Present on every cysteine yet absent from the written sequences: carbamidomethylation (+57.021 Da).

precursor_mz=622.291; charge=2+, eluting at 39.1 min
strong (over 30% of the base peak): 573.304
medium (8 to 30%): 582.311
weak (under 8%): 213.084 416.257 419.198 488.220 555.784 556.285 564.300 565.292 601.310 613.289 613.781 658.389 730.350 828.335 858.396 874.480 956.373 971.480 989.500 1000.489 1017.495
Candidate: RDFS[+79.9663]LEQLR
Confidence in the match: secure, 99%
Mods: phosphorylation on S4; Molecular formula: C50H83N16O19P; Share of listed intensity explained: 82%; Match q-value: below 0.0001; Taxon: Homo sapiens; Stretches of unproven order: R1-F3, L5-E6, L8-R9
Interpreted peaks:
y3: 416.257
b3: 419.198
b4-H3PO4: 488.220
precursor-H3PO4^2: 573.304
b5-H3PO4: 601.310
precursor-H2O^2: 613.289
precursor-NH3^2: 613.781
y5: 658.389
b6-H3PO4: 730.350
b6: 828.335
b7-H3PO4: 858.396
y7-H3PO4: 874.480
b7: 956.373
b8-H3PO4: 971.480
y8-H3PO4: 989.500

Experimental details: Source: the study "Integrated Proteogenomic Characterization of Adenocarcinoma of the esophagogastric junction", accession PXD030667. The origin of the sample is Homo sapiens. The sample was digested using trypsin. Mass spectrometer used: autoflex.